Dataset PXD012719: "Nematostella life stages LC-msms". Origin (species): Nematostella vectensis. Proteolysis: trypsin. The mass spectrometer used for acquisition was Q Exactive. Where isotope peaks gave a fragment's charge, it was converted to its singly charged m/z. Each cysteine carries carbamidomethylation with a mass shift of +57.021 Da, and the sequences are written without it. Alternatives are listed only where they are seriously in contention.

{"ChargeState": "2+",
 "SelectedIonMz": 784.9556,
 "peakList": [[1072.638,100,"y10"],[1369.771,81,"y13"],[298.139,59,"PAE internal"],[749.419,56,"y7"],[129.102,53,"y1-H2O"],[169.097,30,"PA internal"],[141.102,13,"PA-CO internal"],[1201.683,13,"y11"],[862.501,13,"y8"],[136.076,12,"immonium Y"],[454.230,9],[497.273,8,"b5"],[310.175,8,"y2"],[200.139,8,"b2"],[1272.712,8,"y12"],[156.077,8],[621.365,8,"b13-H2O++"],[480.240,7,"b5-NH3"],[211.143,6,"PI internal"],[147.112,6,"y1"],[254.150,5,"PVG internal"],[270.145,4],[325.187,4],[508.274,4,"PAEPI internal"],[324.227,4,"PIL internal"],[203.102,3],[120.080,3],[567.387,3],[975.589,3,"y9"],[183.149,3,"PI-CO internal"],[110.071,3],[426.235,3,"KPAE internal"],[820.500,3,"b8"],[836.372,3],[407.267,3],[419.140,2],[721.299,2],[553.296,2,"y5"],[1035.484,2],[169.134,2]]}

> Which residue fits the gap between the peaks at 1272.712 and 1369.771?
The residue matching the gap of 97.059 is proline (P), residue mass 97.053.

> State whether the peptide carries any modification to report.
Modifications to report: none.

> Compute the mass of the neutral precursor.
M = (m/z − 1.00728) × 2 = 1567.897 Da.

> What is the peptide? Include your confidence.
1. AKPAEPILPVGSVYK, confident

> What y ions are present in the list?
y1, y2, y5, y7, y8, y9, y10, y11, y12 and y13.

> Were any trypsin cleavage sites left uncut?
Count: 0.

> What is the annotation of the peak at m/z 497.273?
mz=497.273; ion=b5; description=the first 5 residues (AKPAE), charge 1+